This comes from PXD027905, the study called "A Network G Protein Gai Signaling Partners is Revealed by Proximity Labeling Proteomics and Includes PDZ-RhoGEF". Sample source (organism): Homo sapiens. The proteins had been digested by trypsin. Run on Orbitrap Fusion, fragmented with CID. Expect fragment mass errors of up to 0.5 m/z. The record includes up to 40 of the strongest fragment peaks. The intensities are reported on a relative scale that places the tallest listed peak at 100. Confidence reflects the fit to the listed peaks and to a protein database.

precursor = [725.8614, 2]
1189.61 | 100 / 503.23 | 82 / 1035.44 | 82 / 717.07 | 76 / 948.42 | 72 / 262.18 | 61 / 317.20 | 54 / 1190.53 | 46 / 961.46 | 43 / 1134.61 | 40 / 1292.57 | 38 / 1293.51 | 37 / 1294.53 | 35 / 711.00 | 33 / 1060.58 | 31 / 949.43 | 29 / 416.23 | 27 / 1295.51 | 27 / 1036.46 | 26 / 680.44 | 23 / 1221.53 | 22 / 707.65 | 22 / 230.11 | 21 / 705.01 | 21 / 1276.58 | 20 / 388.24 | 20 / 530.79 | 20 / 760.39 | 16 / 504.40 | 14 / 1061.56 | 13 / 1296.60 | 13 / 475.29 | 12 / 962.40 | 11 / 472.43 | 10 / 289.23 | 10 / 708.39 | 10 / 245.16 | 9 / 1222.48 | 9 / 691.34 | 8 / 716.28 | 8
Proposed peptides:
1) (tmt)-SVSPC(cam)SNVESR (0.99)
Modifications: a TMT 6/10/11-plex tag on the N-terminus and carbamidomethylation on C5 | Elemental formula: C55[13C]4H100N17[15N]O22S | Calculated mass: 1449.7085 Da | Error: -0.2 ppm | Matched intensity: 72% | Source protein: Serine/arginine repetitive matrix protein 2 (SRRM2, Q9UQ35) | Protein positions: 952-962
Ions assigned:
1189.61,b9
503.23,b3
1035.44,y9
717.07,prec-H2O^2+
948.42,y8
262.18,y2
317.20,b1
1190.53,b9 isotope
961.46,b7
1134.61,y10
1060.58,b8
949.43,y8 isotope
416.23,b2
1036.46,y9 isotope
1276.58,b10
388.24,a2
760.39,b5
504.40,b3 isotope
1061.56,b8 isotope
475.29,a3
962.40,b7 isotope
289.23,a1
245.16,y2-NH3
691.34,y6